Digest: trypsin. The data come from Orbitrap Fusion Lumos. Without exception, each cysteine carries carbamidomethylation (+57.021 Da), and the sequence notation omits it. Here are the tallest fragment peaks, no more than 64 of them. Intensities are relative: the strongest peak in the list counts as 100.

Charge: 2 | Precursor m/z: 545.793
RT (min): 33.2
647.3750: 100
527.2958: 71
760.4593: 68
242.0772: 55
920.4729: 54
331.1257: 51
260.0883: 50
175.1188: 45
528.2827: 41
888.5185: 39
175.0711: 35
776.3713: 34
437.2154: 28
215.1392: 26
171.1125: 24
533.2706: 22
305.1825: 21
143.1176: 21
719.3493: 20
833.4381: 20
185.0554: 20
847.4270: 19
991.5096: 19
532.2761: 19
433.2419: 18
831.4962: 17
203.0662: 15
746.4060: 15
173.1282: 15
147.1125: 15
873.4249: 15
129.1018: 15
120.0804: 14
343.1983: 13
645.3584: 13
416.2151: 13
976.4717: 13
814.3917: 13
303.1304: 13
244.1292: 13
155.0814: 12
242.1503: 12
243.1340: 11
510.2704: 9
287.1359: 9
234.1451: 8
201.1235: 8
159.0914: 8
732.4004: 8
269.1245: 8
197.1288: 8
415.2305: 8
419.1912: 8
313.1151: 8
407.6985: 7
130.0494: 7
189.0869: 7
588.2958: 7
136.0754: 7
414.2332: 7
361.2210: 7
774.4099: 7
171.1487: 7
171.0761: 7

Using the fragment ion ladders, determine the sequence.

For precursor m/z 545.793 and charge 2+: neutral mass 1089.571 Da.

y ions, from the C-terminus, starting at water plus a proton (19.018):
y1 175.1188: +156.1010 = R
y3 419.1912: +244.0724 = a gap (could be D + E, or M(+15.99) + P, in either order)
y4 532.2761: +113.0849 = L/I
y5 645.3584: +113.0823 = L/I
y6 746.4060: +101.0476 = T
y7 833.4381: +87.0321 = S
y8 920.4729: +87.0348 = S
y9 991.5096: +71.0367 = A
From: last y ion; to: whole peptide (MH+); difference: 99.07 = V

Reading, N- to C-terminus: VASSTLL[244.0724 Da]R (unresolved stretches are given as masses). Leu and Ile weigh the same, so both are written L.

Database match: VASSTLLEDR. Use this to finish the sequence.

ED weighs 244.070, for the gap of 244.0724.
Total: 1089.567 Da calculated, 1089.571 Da from the precursor.

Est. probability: 0.99
Assignments: a2 (143.1176); b2 (171.1125); y1 (175.1188); y3 (419.1912); y4 (532.2761); y5 (645.3584); y6 (746.4060); y7 (833.4381); y8 (920.4729); y9 (991.5096)